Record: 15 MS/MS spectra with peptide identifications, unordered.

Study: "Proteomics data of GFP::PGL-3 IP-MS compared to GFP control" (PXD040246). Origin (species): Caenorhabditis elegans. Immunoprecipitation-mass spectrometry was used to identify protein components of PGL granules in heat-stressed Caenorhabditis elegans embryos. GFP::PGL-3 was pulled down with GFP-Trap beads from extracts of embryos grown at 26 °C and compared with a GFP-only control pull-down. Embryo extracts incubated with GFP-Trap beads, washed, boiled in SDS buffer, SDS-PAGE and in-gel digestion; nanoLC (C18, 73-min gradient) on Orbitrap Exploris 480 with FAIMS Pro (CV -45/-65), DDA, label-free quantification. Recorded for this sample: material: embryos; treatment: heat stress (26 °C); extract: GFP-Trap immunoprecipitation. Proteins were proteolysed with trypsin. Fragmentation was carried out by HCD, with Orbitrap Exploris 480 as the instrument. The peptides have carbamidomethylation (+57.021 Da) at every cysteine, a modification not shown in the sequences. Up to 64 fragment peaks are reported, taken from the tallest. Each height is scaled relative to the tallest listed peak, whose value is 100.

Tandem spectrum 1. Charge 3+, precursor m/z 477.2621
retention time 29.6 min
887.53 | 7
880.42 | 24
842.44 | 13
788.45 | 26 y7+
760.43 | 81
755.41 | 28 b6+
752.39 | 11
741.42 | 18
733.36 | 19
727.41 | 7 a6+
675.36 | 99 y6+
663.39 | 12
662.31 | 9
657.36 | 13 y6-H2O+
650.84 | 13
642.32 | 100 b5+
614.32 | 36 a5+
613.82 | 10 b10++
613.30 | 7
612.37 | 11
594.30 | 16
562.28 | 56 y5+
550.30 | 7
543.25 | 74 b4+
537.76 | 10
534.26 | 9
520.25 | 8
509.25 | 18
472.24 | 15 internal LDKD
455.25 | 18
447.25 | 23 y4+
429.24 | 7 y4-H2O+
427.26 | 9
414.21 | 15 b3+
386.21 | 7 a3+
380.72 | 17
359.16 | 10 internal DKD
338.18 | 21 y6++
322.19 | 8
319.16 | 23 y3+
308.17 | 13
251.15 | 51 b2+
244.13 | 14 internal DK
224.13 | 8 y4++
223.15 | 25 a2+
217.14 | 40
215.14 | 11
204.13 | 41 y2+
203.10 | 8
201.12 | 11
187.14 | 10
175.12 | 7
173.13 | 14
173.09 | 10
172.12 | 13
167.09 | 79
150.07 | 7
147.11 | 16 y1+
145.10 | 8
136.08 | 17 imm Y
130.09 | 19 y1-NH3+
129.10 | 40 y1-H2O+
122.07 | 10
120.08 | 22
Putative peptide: HLYEVILDKDGK
Conf.: 0.99
Competing matches: none in contention
Matched intensity: 57% | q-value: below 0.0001 | From protein: Uncharacterized protein (B0001.2, Q17411) | Residues: 740-751 | Organism: Caenorhabditis elegans | Neutral mass: 1428.764 Da

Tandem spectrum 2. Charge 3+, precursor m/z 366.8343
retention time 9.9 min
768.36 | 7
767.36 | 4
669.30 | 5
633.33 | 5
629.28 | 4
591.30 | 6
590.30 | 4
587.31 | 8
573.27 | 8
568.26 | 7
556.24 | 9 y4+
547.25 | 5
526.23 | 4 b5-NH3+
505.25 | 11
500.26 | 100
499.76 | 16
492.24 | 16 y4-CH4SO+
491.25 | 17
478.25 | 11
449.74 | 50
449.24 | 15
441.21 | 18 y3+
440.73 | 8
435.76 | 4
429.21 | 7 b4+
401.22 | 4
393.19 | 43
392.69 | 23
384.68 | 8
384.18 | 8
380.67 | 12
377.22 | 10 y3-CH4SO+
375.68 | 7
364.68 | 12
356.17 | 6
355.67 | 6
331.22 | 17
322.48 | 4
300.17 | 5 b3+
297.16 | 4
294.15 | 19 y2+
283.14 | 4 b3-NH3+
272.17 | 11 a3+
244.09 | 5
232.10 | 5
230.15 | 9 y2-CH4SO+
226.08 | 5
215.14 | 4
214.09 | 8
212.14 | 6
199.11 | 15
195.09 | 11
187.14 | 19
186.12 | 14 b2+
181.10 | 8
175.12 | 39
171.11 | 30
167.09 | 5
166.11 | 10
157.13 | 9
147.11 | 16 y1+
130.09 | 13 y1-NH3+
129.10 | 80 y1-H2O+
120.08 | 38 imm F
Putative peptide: GKNENDFM(ox)K
Conf.: 0.99
Competing matches: none in contention
Matched intensity: 31% | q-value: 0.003 | From protein: Eukaryotic translation initiation factor 4C (eif-1.a, Q9TXU7) | Residues: 15-23 | Organism: Caenorhabditis elegans | Neutral mass: 1097.481 Da

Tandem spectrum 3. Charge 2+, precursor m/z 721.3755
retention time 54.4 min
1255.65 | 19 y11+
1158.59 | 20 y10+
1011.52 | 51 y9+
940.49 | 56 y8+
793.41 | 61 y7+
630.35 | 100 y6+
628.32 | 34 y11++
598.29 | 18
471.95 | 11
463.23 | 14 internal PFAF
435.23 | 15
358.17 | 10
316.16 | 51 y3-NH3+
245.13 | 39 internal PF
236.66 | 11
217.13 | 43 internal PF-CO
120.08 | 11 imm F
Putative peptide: SVPFAFYPSITGR
Conf.: 0.99
Competing matches: none in contention
Matched intensity: 88% | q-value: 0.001 | From protein: HAT C-terminal dimerisation domain-containing protein (C09E7.4, Q9N5Z0) | Residues: 243-255 | Organism: Caenorhabditis elegans | Neutral mass: 1440.736 Da

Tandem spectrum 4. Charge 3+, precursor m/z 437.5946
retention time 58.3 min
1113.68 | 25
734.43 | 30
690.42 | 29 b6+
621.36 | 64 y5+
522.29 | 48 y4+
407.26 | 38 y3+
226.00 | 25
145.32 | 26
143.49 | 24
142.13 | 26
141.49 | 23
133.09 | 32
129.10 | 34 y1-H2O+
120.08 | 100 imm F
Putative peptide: KLTSFLVDFLK
Conf.: 0.90
Competing matches: none in contention
Matched intensity: 60% | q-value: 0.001 | From protein: Kinetochore protein Nuf2 homolog (him-10, Q21952) | Residues: 118-128 | Organism: Caenorhabditis elegans | Neutral mass: 1309.762 Da

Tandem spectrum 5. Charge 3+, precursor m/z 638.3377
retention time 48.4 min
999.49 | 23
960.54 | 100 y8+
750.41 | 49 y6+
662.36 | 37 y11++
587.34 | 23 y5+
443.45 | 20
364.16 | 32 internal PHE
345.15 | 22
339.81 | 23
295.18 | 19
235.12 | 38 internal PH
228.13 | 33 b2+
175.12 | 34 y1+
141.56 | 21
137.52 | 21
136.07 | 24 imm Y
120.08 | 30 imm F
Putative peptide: LNTFNPHEPIYLDALR
Conf.: 0.90
Competing matches: none in contention
Matched intensity: 73% | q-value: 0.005 | From protein: RAVE complex protein Rav1 C-terminal domain-containing protein (rbc-1, A0A4V0IKJ4) | Residues: 533-548 | Organism: Caenorhabditis elegans | Neutral mass: 1911.991 Da

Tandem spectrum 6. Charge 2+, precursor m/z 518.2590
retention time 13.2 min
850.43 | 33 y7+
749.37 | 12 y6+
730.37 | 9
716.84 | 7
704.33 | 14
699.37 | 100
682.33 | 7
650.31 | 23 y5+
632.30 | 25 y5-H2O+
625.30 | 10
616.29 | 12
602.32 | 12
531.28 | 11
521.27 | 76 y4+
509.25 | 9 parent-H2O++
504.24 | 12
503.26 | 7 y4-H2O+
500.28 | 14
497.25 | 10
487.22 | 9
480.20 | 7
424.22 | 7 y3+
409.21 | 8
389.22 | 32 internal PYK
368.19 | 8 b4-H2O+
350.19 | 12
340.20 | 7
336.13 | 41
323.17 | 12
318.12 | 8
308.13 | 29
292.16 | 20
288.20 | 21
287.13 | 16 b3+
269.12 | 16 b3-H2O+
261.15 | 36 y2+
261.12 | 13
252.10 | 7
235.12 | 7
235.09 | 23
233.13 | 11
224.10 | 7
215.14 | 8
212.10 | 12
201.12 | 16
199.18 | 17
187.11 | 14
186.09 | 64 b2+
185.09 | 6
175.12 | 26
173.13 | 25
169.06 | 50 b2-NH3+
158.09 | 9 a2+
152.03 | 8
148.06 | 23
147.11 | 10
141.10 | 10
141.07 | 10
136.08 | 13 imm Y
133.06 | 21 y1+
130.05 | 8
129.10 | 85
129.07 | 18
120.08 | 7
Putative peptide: GQTVEPYKN
Conf.: 0.99
Competing matches: none in contention
Matched intensity: 38% | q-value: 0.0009 | From protein: protein-synthesizing GTPase (eif-2gamma, Q95XR0) | Residues: 461-469 | Organism: Caenorhabditis elegans | Neutral mass: 1034.503 Da

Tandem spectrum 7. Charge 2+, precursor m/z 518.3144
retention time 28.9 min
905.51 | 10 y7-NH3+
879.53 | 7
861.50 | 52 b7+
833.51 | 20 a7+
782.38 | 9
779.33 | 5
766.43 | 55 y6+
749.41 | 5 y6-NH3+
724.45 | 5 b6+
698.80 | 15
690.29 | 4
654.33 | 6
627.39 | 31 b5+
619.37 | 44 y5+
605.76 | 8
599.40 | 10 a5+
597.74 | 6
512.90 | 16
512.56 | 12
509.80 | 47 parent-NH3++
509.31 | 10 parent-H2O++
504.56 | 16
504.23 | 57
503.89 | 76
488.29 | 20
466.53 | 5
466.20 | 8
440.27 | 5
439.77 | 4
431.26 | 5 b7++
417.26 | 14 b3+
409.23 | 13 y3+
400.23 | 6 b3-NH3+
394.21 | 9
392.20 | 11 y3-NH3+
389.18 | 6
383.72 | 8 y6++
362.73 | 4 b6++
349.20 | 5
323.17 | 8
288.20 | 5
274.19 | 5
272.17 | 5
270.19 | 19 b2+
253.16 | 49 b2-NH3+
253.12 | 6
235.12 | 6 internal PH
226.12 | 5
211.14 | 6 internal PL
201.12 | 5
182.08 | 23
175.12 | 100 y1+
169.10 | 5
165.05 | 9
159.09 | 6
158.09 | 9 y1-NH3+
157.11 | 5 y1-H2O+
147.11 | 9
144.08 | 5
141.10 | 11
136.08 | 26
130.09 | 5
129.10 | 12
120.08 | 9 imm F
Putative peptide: IRFPLPHR
Conf.: 0.95
Competing matches: none in contention
Matched intensity: 55% | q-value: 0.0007 | From protein: Large ribosomal subunit protein eL20 (rpl-18A, O44480) | Residues: 153-160 | Organism: Caenorhabditis elegans | Neutral mass: 1034.614 Da

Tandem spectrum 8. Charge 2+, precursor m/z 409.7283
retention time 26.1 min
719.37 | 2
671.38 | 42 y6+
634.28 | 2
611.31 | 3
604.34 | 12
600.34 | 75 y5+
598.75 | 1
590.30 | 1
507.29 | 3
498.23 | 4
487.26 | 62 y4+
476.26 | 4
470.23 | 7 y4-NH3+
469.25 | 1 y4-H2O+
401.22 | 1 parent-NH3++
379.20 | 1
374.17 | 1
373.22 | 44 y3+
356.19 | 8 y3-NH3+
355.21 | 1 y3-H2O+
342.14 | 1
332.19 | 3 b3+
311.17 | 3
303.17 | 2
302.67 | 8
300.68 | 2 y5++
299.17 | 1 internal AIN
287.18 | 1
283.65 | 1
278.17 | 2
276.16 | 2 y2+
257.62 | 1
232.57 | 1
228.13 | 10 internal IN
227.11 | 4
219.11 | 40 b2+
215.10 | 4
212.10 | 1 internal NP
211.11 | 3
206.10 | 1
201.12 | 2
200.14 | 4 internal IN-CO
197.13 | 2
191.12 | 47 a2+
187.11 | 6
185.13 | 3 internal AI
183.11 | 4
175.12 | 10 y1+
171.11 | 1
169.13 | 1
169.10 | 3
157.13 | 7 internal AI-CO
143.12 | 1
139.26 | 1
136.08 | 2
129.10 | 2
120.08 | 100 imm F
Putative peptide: FAINPTR
Conf.: 0.99
Competing matches: none in contention
Matched intensity: 84% | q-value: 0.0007 | From protein: Chondroitin proteoglycan 4 domain-containing protein (CELE_F18A1.7, Q19536) | Residues: 243-249 | Organism: Caenorhabditis elegans | Neutral mass: 817.442 Da

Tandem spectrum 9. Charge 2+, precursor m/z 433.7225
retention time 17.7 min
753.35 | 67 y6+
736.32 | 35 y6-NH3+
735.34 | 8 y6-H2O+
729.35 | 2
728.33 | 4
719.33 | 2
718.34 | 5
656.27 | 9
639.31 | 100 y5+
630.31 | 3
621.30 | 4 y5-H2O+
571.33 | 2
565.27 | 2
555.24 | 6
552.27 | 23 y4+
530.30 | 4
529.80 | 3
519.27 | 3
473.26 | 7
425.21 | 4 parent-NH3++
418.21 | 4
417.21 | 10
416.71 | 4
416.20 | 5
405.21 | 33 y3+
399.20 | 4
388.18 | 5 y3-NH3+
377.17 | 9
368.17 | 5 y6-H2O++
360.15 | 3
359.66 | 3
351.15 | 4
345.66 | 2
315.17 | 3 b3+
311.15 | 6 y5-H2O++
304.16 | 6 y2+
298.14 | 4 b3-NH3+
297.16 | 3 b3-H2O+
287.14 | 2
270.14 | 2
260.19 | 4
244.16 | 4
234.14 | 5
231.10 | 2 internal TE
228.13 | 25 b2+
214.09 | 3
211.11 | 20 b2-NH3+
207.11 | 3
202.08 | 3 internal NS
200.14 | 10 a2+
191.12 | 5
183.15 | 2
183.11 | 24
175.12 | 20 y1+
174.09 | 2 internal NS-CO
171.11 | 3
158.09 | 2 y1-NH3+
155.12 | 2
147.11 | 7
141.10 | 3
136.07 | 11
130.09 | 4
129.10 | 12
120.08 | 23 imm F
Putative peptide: LNSFTER
Conf.: 0.99
Competing matches: none in contention
Matched intensity: 68% | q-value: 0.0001 | From protein: Cytochrome b-c1 complex subunit 1, mitochondrial (ucr-1, P98080) | Residues: 110-116 | Organism: Caenorhabditis elegans | Neutral mass: 865.430 Da

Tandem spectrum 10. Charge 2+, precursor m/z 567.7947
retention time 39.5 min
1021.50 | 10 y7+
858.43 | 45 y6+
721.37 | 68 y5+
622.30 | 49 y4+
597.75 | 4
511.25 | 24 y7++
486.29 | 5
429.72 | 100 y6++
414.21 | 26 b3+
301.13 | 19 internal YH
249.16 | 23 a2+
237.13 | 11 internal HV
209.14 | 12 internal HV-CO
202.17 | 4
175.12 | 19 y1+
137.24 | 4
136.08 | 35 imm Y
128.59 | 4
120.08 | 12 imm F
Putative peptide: IYHVNWFR
Conf.: 0.99
Competing matches: none in contention
Matched intensity: 95% | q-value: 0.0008 | From protein: Phosphoenolpyruvate carboxykinase [GTP] (pck-2, O02286) | Residues: 542-549 | Organism: Caenorhabditis elegans | Neutral mass: 1133.575 Da

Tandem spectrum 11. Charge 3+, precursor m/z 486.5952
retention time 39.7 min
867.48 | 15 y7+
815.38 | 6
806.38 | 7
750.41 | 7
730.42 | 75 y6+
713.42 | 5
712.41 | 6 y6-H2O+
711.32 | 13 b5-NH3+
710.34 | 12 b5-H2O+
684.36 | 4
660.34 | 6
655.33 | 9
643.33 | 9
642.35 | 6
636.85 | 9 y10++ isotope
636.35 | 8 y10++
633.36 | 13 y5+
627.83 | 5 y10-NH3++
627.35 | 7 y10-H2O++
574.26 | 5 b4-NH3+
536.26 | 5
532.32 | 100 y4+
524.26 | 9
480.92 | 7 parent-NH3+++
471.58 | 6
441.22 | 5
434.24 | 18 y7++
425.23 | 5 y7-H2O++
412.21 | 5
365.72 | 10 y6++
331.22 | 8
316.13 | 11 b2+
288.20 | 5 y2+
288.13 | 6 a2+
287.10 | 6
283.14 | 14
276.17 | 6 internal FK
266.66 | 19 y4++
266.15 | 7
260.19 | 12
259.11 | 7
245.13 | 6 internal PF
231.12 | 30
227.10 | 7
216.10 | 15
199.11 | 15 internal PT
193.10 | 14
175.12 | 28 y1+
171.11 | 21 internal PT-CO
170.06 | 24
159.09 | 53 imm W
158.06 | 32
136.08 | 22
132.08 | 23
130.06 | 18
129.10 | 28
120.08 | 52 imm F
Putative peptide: WEFKHPTPFLR
Conf.: 0.99
Competing matches: none in contention
Matched intensity: 60% | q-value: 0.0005 | From protein: proline--tRNA ligase (pars-1, Q22620) | Residues: 228-238 | Organism: Caenorhabditis elegans | Neutral mass: 1456.764 Da

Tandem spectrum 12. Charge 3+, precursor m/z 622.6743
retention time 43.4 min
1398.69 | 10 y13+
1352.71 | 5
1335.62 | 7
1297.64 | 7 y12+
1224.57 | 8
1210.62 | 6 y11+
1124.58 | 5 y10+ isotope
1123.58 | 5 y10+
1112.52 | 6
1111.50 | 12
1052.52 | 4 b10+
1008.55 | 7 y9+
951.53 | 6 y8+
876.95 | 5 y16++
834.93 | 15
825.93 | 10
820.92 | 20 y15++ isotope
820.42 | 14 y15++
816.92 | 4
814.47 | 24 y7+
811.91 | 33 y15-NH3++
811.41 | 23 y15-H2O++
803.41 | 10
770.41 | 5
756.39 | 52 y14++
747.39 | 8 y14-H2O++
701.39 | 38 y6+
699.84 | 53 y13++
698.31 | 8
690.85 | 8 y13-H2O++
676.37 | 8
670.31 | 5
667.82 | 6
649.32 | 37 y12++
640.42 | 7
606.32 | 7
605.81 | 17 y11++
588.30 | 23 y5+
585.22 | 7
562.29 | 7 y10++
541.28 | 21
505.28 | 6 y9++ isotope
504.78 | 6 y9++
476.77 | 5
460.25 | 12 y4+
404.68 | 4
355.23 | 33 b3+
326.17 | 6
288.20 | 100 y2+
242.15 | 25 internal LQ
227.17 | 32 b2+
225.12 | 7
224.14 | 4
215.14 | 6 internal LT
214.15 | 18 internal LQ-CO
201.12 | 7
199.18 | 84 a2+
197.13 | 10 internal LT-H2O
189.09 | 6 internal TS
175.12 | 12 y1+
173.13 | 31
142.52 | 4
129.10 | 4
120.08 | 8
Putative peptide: LLQLTSSDGHLLQGDIR
Conf.: 0.99
Competing matches: none in contention
Matched intensity: 77% | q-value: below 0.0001 | From protein: Skp1-related protein (skr-17, G5EGN7) | Residues: 24-40 | Organism: Caenorhabditis elegans | Neutral mass: 1865.001 Da

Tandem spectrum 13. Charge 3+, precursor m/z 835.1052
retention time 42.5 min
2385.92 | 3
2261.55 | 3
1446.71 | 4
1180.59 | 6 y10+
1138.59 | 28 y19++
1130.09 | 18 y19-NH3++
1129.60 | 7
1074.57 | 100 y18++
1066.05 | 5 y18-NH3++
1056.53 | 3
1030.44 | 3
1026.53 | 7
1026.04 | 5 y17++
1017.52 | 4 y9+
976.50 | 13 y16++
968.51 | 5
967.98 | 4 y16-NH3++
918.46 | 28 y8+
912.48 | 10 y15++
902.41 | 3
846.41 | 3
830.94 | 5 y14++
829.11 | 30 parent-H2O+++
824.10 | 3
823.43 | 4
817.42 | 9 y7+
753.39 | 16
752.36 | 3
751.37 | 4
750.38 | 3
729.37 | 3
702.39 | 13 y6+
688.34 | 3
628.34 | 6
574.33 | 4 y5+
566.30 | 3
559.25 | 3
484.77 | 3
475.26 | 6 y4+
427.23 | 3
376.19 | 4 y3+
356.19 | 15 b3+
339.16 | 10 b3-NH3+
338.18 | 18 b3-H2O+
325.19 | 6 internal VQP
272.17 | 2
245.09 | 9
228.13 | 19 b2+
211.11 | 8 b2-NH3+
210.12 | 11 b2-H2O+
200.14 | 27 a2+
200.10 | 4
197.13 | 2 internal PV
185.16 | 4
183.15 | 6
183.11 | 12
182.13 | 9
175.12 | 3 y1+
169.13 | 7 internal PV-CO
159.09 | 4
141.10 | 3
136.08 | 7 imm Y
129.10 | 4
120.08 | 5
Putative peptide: QVQPVQYRPVQYVTDQVVNSR
Conf.: 0.99
Competing matches: none in contention
Matched intensity: 73% | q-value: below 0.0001 | From protein: Prion-like-(Q/N-rich)-domain-bearing protein (pqn-53, Q21793) | Residues: 334-354 | Organism: Caenorhabditis elegans | Neutral mass: 2502.294 Da

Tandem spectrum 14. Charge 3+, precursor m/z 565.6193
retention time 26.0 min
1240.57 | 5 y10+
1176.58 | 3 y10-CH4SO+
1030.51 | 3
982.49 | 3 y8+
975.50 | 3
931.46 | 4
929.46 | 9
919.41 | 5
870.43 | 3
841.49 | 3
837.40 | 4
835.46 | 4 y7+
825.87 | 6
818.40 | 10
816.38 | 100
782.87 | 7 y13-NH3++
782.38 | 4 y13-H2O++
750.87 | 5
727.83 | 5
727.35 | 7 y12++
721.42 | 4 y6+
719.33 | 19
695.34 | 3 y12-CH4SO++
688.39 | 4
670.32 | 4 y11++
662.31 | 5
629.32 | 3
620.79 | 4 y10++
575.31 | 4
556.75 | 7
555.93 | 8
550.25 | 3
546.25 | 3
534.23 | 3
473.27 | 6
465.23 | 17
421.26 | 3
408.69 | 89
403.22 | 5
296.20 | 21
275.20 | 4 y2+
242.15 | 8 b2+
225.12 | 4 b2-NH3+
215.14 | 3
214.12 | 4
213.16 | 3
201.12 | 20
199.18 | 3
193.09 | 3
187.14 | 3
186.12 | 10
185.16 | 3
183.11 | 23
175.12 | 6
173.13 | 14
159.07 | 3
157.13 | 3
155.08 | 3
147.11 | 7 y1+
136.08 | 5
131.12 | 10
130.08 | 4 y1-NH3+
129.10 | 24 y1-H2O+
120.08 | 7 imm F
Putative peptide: IQNVEEM(ox)NGELFKK
Conf.: 0.90
Competing matches: none in contention
Matched intensity: 18% | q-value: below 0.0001 | From protein: Protein sepa-1 (sepa-1, G5EC37) | Residues: 623-636 | Organism: Caenorhabditis elegans | Neutral mass: 1693.836 Da

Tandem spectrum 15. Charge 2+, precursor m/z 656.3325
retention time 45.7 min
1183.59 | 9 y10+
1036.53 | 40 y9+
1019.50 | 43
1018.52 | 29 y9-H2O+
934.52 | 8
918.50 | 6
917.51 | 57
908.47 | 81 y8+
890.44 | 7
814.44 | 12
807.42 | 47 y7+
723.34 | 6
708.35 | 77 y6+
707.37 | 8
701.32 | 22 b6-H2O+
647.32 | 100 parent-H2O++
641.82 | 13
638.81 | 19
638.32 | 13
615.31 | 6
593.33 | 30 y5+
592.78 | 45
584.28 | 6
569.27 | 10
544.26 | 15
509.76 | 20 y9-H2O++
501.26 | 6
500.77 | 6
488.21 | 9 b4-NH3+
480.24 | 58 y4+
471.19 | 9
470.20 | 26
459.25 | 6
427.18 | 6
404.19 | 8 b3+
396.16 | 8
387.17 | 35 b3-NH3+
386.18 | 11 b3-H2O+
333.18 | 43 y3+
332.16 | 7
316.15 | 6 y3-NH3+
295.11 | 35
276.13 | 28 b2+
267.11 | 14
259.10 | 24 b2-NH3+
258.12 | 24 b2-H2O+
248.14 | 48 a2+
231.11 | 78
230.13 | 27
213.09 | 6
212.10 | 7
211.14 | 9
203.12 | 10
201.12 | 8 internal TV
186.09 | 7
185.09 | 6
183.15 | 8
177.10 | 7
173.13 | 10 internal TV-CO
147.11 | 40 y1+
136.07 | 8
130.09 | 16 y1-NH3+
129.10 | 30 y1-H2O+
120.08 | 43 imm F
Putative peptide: QFQTVDIFGEK
Conf.: 0.99
Competing matches: none in contention
Matched intensity: 61% | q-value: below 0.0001 | From protein: histone acetyltransferase (pcaf-1, Q9N3S7) | Residues: 236-246 | Organism: Caenorhabditis elegans | Neutral mass: 1310.650 Da